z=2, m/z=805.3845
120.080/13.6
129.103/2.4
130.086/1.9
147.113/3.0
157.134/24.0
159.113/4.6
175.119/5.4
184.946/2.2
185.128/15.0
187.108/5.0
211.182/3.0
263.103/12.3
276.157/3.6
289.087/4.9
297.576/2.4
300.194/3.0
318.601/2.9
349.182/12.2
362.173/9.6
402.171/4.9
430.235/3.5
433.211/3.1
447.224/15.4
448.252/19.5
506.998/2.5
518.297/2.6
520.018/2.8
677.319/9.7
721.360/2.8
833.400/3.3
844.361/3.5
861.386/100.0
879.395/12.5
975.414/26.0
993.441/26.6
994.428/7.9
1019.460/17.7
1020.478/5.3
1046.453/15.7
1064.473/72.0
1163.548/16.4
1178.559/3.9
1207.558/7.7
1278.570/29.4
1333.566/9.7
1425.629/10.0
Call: AIFDVANW(ox)NDVSSR (prob. 90%)
Modified residues: oxidation on W8
Molecular formula: C70H104N20O24
Monoisotopic mass: 1608.7532 Da
Precursor error: +0.8 ppm
Cleavages seen: 10 of 13
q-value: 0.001
Protein's organism: Trichoplusia ni
Neutral mass: 1608.754 Da
Identified fragments:
120.080/13.6 "Imm-F"
129.103/2.4 "?"
130.086/1.9 "?"
147.113/3.0 "?"
157.134/24.0 "a2"
159.113/4.6 "internal VS-CO"
175.119/5.4 "y1"
184.946/2.2 "?"
185.128/15.0 "b2"
187.108/5.0 "internal VS"
211.182/3.0 "?"
263.103/12.3 "internal FD"
276.157/3.6 "?"
289.087/4.9 "?"
297.576/2.4 "?"
300.194/3.0 "?"
318.601/2.9 "?"
349.182/12.2 "y3"
362.173/9.6 "internal FDV"
402.171/4.9 "?"
430.235/3.5 "y4-H2O"
433.211/3.1 "internal FDVA"
447.224/15.4 "b4"
448.252/19.5 "y4"
506.998/2.5 "?"
518.297/2.6 "?"
520.018/2.8 "?"
677.319/9.7 "y6"
721.360/2.8 "?"
833.400/3.3 "?"
844.361/3.5 "?"
861.386/100.0 "y7-H2O"
879.395/12.5 "y7"
975.414/26.0 "?"
993.441/26.6 "y8"
994.428/7.9 "?"
1019.460/17.7 "?"
1020.478/5.3 "?"
1046.453/15.7 "y9-H2O"
1064.473/72.0 "y9"
1163.548/16.4 "y10"
1178.559/3.9 "?"
1207.558/7.7 "?"
1278.570/29.4 "y11"
1333.566/9.7 "?"
1425.629/10.0 "y12"

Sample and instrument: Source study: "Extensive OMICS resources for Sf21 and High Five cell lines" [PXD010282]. Organisms in this study: Spodoptera frugiperda and Trichoplusia ni. Conditions of this sample: strain: High Five; material: cells; extract: tryptic peptides, high pH reversed-phase prefractionated; method: MaxQuant Andromeda peak list, HCD FTMS. Protease for the digest: trypsin. The peak lists were processed by MaxQuant, which moves fragments of known charge to their 1+ m/z.